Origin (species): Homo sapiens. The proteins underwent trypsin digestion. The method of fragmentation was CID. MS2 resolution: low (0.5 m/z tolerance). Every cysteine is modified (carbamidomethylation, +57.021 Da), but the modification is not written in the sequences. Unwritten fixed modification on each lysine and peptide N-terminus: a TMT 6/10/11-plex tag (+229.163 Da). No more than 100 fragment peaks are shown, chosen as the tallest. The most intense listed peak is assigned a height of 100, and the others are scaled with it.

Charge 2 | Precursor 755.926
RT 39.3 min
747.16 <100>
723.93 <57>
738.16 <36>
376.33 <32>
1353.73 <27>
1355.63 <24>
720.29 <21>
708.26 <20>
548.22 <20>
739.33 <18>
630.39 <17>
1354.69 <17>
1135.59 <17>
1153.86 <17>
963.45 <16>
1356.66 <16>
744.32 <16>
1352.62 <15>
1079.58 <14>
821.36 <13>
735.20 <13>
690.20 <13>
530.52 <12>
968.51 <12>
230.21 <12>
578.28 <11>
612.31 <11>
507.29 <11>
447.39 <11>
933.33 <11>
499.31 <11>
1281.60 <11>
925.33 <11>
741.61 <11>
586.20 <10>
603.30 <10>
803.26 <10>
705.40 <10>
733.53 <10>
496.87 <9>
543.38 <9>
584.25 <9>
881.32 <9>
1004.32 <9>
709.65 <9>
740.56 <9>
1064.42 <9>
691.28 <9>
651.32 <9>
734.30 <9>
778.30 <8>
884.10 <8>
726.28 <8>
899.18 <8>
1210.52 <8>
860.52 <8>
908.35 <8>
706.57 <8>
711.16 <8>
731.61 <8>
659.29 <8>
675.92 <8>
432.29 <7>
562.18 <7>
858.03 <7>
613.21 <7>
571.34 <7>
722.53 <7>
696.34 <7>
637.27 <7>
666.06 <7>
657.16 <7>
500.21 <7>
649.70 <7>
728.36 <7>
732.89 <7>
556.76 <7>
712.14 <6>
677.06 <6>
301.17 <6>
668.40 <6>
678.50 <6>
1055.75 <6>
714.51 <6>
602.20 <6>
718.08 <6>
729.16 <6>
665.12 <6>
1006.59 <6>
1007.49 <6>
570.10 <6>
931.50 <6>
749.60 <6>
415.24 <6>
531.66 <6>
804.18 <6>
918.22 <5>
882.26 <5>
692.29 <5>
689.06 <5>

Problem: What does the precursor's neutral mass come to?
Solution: Neutral mass: 1509.837 Da; formula: (m/z − 1.00728) × 2.

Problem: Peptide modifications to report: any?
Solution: None.

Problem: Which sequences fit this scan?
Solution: AMGNSLGGFAK
How sure: 0.99

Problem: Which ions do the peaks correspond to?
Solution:
301.17 → b1
376.33 → y1
432.29 → b2
447.39 → y2
586.20 → b4-17
603.30 → b4
651.32 → y4
690.20 → b5
708.26 → y5
747.16 → precursor-18^2
803.26 → b6
804.18 → b6 isotope
821.36 → y6
860.52 → b7
908.35 → y7
1064.42 → b9
1079.58 → y9
1135.59 → b10
1210.52 → y10

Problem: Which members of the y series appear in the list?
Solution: y1, y2, y4, y5, y6, y7, y9 and y10.

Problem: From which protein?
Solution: Beta-galactosidase (lacZ, P00722, Escherichia coli), residues 542 to 552.